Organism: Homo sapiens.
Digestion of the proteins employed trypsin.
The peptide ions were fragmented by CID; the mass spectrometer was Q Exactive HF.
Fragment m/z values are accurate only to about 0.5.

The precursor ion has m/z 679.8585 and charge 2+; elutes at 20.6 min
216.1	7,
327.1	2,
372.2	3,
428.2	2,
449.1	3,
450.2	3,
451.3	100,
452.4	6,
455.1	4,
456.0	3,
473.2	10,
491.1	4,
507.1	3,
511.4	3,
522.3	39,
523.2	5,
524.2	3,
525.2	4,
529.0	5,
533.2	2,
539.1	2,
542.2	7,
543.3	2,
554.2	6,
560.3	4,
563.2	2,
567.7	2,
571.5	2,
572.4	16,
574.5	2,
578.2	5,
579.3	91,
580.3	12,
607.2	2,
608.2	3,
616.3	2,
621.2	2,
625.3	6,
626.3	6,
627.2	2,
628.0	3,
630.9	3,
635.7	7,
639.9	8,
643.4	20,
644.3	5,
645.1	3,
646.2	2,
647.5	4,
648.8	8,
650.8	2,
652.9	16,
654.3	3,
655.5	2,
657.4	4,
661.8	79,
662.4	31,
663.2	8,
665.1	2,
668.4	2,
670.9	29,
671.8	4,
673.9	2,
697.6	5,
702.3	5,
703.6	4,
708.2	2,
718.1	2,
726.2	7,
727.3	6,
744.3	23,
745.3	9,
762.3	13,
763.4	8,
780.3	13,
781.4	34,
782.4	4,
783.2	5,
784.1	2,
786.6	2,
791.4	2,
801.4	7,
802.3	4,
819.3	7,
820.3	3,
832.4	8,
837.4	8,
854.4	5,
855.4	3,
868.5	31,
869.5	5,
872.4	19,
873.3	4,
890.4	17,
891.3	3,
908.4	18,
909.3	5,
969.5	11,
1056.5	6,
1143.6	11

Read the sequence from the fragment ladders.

The precursor m/z of 679.8585 at charge 2+ translates to a neutral mass of 1357.702 Da.

y series, C-terminal end first, starting from the mass of water plus a proton (19.018):
y1 451.3: +432.3 = K(+304.21)
y2 522.3: +71.0 = A
y3 579.3: +57.0 = G
y5 781.4: +202.1 = maybe A + M, or D + S, or T + T; order not shown
y6 868.5: +87.1 = S
y7 969.5: +101.0 = T
y8 1056.5: +87.0 = S
y9 1143.6: +87.1 = S
Going from the last y ion to the whole peptide (MH+): 215.1 = maybe N + T, or Q + S; order not shown

The b ions, taken from the N-terminus, build up from a proton (1.007):
b2 216.1: +215.1 = maybe N + T, or Q + S; order not shown
b 491.1: +275.0 = maybe C(+57.02) + D, or F + Q, or M(+15.99) + Q; order not shown
b 578.2: +87.1 = S
b 780.3: +202.1 = maybe A + M, or D + S, or T + T; order not shown
b 837.4: +57.1 = G
b 908.4: +71.0 = A
From the last b ion to the whole peptide (MH+ - H2O): 432.3 = K(+304.21)

Result: [215.1 Da]SSTS[202.1 Da]GAK[+304.2071], incomplete where a mass is shown.

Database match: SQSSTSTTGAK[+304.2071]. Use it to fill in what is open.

The gap of 215.1 is SQ, calculated 215.091.
The gap of 202.1 is TT, calculated 202.095.
Its calculated mass is 1357.701 Da, and the precursor gives 1357.702.

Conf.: very strong
Ions assigned: 216.1 is b2; 372.2 is b4-H2O; 451.3 is y1; 452.4 is y1 13C; 473.2 is b5-H2O; 491.1 is b5; 522.3 is y2; 523.2 is y2 13C; 560.3 is b6-H2O; 572.4 is y9++; 578.2 is b6; 579.3 is y3; 580.3 is y3 13C; 662.4 is y4-H2O; 670.9 is p-H2O++; 762.3 is b8-H2O; 780.3 is b8; 781.4 is y5; 782.4 is y5 13C; 819.3 is b9-H2O; 837.4 is b9; 868.5 is y6; 869.5 is y6 13C; 890.4 is b10-H2O; 908.4 is b10; 909.3 is b10 13C; 969.5 is y7; 1056.5 is y8; 1143.6 is y9